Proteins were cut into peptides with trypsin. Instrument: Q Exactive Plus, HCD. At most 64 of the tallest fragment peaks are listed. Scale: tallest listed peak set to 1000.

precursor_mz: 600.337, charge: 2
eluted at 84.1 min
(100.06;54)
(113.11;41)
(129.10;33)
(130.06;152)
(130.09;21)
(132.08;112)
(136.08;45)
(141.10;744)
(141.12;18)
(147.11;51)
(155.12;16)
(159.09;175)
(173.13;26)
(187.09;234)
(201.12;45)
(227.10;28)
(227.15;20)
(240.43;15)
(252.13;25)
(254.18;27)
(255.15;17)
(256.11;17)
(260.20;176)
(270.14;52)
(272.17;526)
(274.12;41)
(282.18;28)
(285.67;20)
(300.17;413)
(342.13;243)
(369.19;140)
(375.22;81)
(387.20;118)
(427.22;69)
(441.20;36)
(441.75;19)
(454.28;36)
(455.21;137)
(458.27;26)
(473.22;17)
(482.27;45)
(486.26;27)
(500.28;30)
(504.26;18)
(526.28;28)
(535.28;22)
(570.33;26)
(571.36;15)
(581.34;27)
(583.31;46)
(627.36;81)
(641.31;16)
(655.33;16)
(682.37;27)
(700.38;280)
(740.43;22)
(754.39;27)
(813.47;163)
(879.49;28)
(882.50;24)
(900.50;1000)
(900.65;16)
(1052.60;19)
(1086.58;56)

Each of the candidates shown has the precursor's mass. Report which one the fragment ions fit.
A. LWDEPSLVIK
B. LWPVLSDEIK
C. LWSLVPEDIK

Answer C: LWSLVPEDIK. Match counts for b and y ions: 5 for A, 6 for B and 11 for C.

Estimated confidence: confident, 99%
Labelled peaks: 147.11 is y1; 260.20 is y2; 375.22 is y3; 504.26 is y4; 700.38 is y6; 813.47 is y7; 900.50 is y8; 1086.58 is y9; 300.17 is b2; 387.20 is b3; 500.28 is b4; 129.10 is y1-H2O; 130.09 is y1-NH3; 583.31 is y5-H2O; 682.37 is y6-H2O; 882.50 is y8-H2O; 441.75 is y8-H2O 2+; 535.28 is y9-NH3 2+; 369.19 is b3-H2O; 482.27 is b4-H2O; 581.34 is b5-H2O; 272.17 is a2; 173.13 is SL-CO internal; 201.12 is SL internal; 227.10 is PE internal; 256.11 is WS-H2O internal; 274.12 is WS internal; 342.13 is PED internal; 441.20 is VPED internal; 455.21 is PEDI internal; 159.09 is W immonium